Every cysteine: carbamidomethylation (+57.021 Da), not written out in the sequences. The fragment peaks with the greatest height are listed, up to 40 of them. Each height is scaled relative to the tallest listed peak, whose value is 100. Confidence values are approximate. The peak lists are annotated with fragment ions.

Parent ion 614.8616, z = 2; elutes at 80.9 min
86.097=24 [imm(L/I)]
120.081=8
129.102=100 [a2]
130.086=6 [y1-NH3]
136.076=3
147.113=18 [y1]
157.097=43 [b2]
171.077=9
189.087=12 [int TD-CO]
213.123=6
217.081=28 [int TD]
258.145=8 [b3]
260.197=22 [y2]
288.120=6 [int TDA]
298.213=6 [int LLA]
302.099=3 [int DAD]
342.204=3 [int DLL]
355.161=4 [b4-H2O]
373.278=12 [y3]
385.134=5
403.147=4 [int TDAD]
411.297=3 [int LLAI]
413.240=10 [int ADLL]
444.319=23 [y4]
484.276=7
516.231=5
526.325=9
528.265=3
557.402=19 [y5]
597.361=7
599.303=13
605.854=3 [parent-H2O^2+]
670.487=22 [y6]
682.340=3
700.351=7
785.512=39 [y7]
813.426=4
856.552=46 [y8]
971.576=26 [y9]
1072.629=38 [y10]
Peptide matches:
1) GVTDADLLAILK [99%]
Modifications: none | Chemical formula: C55H97N13O18 | Theoretical neutral mass: 1227.7075 Da | Explained intensity: 86% | Bonds covered: 10 of 11 | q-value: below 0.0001 | Protein match: ABC transporter domain-containing protein (SMACR_02437, A0A8S8ZUR2) | Organism: Sordaria macrospora | Precursor neutral mass: 1227.709 Da | Residues whose order the peaks leave open: G1-V2

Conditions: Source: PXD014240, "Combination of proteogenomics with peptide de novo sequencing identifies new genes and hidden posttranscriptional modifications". The sample under study is from Sordaria macrospora. Experimental condition: strain: R19027 (wild type); genotype: wild type; genome: PRJNA391581; material: mycelium; time: 7 days; medium: BMM liquid medium; method: trypsin digestion, pH 8. Protein cleavage by trypsin.